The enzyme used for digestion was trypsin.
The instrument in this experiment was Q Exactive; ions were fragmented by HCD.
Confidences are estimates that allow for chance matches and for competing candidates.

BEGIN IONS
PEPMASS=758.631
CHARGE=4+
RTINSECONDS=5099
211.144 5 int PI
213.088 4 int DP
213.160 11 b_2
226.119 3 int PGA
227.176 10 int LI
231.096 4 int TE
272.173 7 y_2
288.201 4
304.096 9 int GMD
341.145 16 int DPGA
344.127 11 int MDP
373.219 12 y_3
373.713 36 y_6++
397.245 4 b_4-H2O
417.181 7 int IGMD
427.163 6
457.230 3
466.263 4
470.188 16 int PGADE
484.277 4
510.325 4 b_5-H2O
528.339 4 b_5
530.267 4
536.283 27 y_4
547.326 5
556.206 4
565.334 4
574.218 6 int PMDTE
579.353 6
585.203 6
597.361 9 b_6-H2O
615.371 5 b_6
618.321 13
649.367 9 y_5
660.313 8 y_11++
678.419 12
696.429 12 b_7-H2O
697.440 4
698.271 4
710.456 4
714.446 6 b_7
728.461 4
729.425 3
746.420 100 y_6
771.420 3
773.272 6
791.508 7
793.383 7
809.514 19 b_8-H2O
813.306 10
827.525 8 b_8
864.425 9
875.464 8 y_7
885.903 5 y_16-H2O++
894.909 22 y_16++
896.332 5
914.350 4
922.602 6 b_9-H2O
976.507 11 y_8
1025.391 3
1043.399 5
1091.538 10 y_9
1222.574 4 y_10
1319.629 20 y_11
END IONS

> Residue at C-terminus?
Arginine, R.

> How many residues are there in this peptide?
Peptide length = 28 residues.

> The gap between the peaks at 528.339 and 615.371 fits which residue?
Observed difference: 87.032. Matching residue: serine (S). Residue mass: 87.032.

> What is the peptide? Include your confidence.
1) VLTTLSVLIGMDPGADEPMDTEPIYTPR | 0.99

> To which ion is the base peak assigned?
The peak at m/z 746.420 belongs to y_6, i.e. the last 6 residues (PIYTPR), charge 1+.